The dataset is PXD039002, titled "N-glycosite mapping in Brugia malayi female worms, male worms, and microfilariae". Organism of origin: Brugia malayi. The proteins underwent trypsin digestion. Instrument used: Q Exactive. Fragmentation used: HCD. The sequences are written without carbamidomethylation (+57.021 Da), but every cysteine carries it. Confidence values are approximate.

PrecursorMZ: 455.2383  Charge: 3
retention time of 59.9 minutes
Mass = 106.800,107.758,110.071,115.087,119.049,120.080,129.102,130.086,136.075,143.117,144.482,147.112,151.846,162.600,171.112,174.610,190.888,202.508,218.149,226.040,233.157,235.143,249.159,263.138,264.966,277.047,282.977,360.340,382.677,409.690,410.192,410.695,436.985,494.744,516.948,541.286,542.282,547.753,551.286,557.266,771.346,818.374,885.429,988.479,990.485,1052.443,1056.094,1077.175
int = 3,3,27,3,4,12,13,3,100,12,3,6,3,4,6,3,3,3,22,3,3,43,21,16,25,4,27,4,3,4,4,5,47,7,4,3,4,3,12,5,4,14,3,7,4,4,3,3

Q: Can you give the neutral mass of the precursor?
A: First m/z − 1.00728, then × 3: 1362.693 Da.

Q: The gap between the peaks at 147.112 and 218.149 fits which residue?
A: The step is 71.037; alanine (A) has residue mass 71.037 and matches it.

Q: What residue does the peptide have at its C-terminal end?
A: Lysine, i.e. K.

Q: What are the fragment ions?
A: 147.11 y1 +K, 218.15 y2 +A, 557.27 y5 +HSD, 818.37 y8 +GGF, 409.69 y8++, 988.48 y10 +GL, 494.74 y10++, 551.29 y11++ +I, 263.14 b2 +VY, 129.10 y1-H2O, 130.09 y1-NH3, 542.28 y11-H2O++, 235.14 a2, 143.12 int(IG-CO), 171.11 int(IG), 110.07 imm(H), 120.08 imm(F), 136.08 imm(Y)

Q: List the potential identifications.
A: VYIGLGGFHSDAK
Estimated confidence: 99%
Could also be: n/a

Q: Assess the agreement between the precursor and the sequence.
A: The error is -0.1 ppm, given a calculated m/z of 455.2383.

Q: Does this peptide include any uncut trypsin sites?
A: No, none.

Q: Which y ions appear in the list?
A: y1, y2, y5, y8, y10 and y11.